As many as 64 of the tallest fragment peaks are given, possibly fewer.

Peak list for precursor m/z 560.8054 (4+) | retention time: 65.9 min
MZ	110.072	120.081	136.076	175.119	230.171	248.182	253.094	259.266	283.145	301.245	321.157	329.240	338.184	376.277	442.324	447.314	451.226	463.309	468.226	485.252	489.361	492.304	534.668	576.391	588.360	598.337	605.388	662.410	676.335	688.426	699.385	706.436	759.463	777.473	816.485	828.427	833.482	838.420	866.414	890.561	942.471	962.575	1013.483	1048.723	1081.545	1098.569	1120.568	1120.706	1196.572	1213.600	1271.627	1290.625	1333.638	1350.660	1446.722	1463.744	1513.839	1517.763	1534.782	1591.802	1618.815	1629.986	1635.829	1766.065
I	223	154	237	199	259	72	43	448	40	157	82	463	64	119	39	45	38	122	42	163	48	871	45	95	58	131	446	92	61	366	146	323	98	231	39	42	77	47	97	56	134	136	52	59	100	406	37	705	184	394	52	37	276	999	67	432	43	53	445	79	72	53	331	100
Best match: (+229.16)-VYLTALHDRNETLFYR
Estimated confidence: 99%
Other possibilities: none in contention
Modifications: a TMT 6/10/11-plex tag on the N-terminus
Precursor mass error: -1.2 ppm
Share of listed intensity explained: 75%
Backbone bonds with an ion: 15 of 15
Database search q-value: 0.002
Source protein: NAD-dependent malic enzyme 3 (malS, O34389)
Residues: 76-91
Protein's organism: Bacillus subtilis
Observed mass: 2239.192 Da
Specificity: one end was not made by the enzyme
Identified fragments: 110.072 [imm H], 120.081 [imm F], 136.076 [imm Y], 175.119 [y1+], 230.171 [tag ion], 253.094 [internal-HD], 301.245 [a1+], 321.157 [y2-NH3+], 329.240 [b1+], 338.184 [y2+], 468.226 [y3-NH3+], 485.252 [y3+], 492.304 [b2+], 598.337 [y4+], 605.388 [b3+], 688.426 [b4-H2O+], 699.385 [y5+], 706.436 [b4+], 759.463 [b5-H2O+], 777.473 [b5+], 828.427 [y6+], 890.561 [b6+], 942.471 [y7+], 1081.545 [y8-NH3+], 1098.569 [y8+], 1196.572 [y9-NH3+], 1213.600 [y9+], 1333.638 [y10-NH3+], 1350.660 [y10+], 1446.722 [y11-NH3+], 1463.744 [y11+], 1517.763 [y12-NH3+], 1534.782 [y12+], 1618.815 [y13-NH3+], 1635.829 [y13+]

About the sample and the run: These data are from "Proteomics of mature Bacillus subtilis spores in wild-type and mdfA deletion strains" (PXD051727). The sample derives from Bacillus subtilis PY79. Experimental condition: strain: PY79; material: mature spores; extract: high pH reversed-phase peptide fraction; fraction: 6. enzyme=trypsin. Spectra were acquired on Orbitrap Fusion.